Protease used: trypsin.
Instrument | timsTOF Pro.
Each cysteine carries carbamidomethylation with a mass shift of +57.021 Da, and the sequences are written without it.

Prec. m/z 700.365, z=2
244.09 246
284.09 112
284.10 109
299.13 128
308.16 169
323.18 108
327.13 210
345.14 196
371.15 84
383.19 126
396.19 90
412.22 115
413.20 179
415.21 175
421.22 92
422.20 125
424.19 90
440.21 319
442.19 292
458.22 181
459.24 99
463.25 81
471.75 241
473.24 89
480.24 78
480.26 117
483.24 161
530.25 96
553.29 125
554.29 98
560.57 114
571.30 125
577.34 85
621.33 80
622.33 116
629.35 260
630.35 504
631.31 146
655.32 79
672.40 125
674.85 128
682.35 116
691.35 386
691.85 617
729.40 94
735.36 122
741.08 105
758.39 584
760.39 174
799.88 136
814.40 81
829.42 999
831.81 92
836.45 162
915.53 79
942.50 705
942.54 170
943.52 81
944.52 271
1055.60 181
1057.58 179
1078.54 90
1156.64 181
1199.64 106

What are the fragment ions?
459.24: y3 | 629.35: y5 | 758.39: y6 | 829.42: y7 | 415.21: y7^2+ | 942.50: y8 | 471.75: y8^2+ | 1055.60: y9 | 1156.64: y10 | 244.09: b2 | 345.14: b3 | 458.22: b4 | 571.30: b5 | 1078.54: b10 | 463.25: y8-NH3^2+ | 327.13: b3-H2O | 440.21: b4-H2O | 553.29: b5-H2O | 554.29: b5-NH3 | 691.35: precursor-H2O^2+ | 691.85: precursor-NH3^2+

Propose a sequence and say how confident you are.
QDTILAEGLHFR, confident, 99%